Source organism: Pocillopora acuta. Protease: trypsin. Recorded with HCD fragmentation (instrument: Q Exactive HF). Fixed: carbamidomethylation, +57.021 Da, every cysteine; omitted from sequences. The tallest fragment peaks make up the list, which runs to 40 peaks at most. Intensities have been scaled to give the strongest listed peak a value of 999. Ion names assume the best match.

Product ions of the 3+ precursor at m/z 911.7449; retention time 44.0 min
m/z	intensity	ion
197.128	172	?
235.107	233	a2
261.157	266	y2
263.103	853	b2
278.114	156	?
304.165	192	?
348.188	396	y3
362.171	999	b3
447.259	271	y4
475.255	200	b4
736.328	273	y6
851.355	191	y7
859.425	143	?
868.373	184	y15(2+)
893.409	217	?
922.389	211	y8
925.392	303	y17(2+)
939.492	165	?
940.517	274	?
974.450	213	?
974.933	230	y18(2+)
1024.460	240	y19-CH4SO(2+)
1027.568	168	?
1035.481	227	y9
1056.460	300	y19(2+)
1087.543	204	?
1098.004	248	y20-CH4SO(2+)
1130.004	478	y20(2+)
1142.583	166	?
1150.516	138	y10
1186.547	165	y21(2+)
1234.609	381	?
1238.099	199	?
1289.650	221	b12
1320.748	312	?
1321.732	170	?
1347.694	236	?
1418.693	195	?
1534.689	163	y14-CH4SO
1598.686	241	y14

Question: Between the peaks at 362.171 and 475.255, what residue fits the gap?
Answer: With a residue mass of 113.084, leucine or isoleucine (L/I) matches the gap of 113.084.

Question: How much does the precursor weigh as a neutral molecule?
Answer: Applying (m/z − 1.00728) × 3 yields 2732.213 Da.

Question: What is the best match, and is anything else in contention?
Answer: FDVIFYVGGHGPM(ox)FDLADCEVSNK
Confidence: 99%

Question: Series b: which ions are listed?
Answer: b2, b3, b4 and b12.

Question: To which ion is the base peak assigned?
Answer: Identity of m/z 362.171: b3 - the first 3 residues (FDV), charge 1+.

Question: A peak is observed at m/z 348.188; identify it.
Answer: Identity of m/z 348.188: y3 - the last 3 residues (SNK), charge 1+.

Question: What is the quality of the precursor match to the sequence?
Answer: The error is -4.5 ppm, given a calculated m/z of 911.7490.